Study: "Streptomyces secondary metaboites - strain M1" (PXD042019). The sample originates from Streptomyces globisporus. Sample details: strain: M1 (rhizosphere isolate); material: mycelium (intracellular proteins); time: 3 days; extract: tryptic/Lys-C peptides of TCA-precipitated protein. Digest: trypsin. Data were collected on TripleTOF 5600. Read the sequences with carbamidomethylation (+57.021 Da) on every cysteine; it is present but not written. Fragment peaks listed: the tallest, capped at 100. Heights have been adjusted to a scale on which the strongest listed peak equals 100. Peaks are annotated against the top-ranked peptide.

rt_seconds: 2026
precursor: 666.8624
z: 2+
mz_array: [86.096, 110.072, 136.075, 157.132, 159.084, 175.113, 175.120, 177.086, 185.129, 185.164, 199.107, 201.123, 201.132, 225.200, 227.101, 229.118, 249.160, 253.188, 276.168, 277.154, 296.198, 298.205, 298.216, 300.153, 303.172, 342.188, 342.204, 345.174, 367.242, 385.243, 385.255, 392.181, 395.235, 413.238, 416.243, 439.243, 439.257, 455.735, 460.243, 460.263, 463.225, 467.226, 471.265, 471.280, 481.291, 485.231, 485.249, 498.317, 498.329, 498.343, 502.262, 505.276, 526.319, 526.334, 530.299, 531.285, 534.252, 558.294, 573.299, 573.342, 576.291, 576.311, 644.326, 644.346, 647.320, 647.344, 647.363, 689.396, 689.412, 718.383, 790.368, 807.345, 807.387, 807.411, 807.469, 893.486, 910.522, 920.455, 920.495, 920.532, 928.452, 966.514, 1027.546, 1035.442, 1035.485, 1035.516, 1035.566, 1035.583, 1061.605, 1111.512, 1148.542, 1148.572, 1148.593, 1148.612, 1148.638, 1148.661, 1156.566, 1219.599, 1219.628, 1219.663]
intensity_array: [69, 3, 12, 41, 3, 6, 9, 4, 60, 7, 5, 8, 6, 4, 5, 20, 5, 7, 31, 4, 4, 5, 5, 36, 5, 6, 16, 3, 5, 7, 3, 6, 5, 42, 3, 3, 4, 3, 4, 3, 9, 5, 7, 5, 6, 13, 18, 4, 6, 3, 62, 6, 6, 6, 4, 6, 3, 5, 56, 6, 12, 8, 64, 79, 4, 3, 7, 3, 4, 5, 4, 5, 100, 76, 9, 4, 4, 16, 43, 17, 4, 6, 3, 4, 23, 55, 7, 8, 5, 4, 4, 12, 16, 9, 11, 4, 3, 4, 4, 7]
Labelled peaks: 86.096 -> L/I immonium, 136.075 -> Y immonium, 157.132 -> a2, 175.120 -> y1, 185.129 -> b2, 201.123 -> internal-LD-CO, 229.118 -> internal-LD, 249.160 -> internal-LY-CO, 276.168 -> y2, 277.154 -> internal-LY, 298.216 -> b3, 342.204 -> internal-LDL, 392.181 -> internal-DLY, 395.235 -> b4-H2O, 413.238 -> b4, 485.231 -> y4-NH3, 498.329 -> a5, 502.262 -> y4, 526.319 -> b5, 573.299 -> y5, 644.346 -> y6, 689.396 -> b6, 790.368 -> y7-NH3, 807.411 -> y7, 920.495 -> y8, 1035.516 -> y9, 1148.593 -> y10, 1219.628 -> y11
ID: LALDLYAAPETR - 0.99
Modifications: none
Chemical formula: C60H97N15O19
Calculated mass: 1331.7085 Da
Precursor error: +1.3 ppm
Intensity explained: 55%
Residues the ladder does not order: P9-E10